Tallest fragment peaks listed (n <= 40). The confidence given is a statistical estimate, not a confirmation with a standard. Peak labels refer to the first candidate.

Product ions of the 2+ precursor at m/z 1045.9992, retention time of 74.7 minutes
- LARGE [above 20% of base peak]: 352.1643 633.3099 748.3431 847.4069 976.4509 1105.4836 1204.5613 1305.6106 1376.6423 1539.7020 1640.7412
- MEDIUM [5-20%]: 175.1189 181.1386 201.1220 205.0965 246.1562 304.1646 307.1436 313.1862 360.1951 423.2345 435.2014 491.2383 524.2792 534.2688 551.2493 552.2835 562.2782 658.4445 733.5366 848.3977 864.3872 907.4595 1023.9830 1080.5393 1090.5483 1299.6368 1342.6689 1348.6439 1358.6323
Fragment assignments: {"y(1)": 175.1189, "internal-VT": 201.1220, "b(2)": 205.0965, "y(2)": 246.1562, "internal-GFV": 304.1646, "b(3)": 352.1643, "y(3)": 360.1951, "y(4)": 491.2383, "b(5)-H2O": 534.2688, "b(5)": 552.2835, "y(5)": 562.2782, "y(6)": 633.3099, "y(7)": 748.3431, "y(8)": 847.4069, "y(9)": 976.4509, "y(10)": 1105.4836, "y(11)": 1204.5613, "y(12)": 1305.6106, "y(13)-H2O": 1358.6323, "y(13)": 1376.6423, "y(14)": 1539.7020, "y(15)": 1640.7412}
Candidate: FGFVTYATVEEVDAAMNAR
Conf.: firm, 99%
Could also be: -
Calculated monoisotopic mass: 2089.9779 Da
Precursor mass error: +2.8 ppm
Neutral mass: 2089.984 Da

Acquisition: Sample source (organism): Homo sapiens. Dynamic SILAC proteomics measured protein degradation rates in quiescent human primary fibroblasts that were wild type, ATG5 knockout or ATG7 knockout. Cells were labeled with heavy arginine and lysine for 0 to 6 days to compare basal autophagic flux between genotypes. Experimental condition: strain: HCA2-hTert; material: primary fibroblasts; genotype: wild type; treatment: heavy SILAC labeling (13C6 Arg, 13C6 Lys); time: 4 days of labeling; medium: SILAC MEM with 15% dialyzed FBS; setting: confluent quiescent culture; fraction: 6. Fragmentation | HCD.